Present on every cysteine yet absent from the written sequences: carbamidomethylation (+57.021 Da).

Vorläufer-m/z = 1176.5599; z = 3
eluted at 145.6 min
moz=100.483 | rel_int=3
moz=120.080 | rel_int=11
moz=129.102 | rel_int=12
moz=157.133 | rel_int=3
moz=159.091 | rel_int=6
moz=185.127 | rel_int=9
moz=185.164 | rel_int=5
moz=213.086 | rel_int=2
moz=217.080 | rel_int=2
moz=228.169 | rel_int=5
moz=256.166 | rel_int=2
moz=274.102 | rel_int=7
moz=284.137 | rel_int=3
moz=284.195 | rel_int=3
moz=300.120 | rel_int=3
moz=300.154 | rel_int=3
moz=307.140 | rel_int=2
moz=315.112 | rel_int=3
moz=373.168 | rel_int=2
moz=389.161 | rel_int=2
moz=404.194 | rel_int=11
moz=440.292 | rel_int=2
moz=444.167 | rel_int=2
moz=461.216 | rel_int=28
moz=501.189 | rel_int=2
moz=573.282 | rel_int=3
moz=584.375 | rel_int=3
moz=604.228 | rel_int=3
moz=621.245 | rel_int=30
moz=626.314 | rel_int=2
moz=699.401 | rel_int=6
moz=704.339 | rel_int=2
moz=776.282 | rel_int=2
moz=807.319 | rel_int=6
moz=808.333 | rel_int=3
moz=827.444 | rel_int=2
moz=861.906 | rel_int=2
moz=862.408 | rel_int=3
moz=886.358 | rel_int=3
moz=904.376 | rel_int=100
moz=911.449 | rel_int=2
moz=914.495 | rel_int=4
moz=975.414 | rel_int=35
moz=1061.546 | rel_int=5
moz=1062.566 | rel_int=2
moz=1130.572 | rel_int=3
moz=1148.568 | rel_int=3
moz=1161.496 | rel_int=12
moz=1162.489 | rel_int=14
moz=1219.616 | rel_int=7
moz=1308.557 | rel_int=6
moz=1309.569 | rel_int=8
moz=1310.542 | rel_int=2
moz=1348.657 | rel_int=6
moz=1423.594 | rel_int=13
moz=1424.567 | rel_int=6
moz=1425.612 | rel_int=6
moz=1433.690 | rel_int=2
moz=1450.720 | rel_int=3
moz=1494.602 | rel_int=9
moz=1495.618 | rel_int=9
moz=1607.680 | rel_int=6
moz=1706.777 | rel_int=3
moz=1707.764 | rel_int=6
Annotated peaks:
y2: 307.140
y3: 404.194
y4: 461.216
y5: 621.245
y6: 807.319
y7: 904.376
y8: 975.414
y9: 1161.496
y10: 1308.557
y11: 1423.594
y12: 1494.602
y14: 1706.777
b2: 185.127
b3: 284.195
b6: 584.375
b7: 699.401
b9: 914.495
b10: 1061.546
b12: 1219.616
b13: 1348.657
b17^2+: 861.906
b18^2+: 911.449
y1-H2O: 129.102
y5-NH3: 604.228
b11-H2O: 1130.572
a2: 157.133
internal TD: 217.080
internal VK: 228.169
internal GVV: 256.166
internal SEG: 274.102
internal PW: 284.137
internal LAD: 300.154
internal CGP: 315.112
internal SEGV: 373.168
internal PWC: 444.167
internal PWCG: 501.189
imm(F): 120.080
imm(W): 159.091
b17^2+ isotope: 862.408
y10 isotope: 1309.569
y12 isotope: 1495.618
Ranking:
1. AIVKATDQSFSAETSEGVVLADFWAPWCGPCK (confidence 99%)
Mass error: +1.2 ppm | Cleavages seen: 21 of 31

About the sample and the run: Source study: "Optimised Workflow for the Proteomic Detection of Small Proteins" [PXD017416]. Sample from Bacillus subtilis subsp. subtilis str. 168. Sample conditions: strain: 168 trp+; material: cells (intracellular proteins); extract: Lys-C digest; method: Q Exactive, HCD. The fragments were produced by HCD.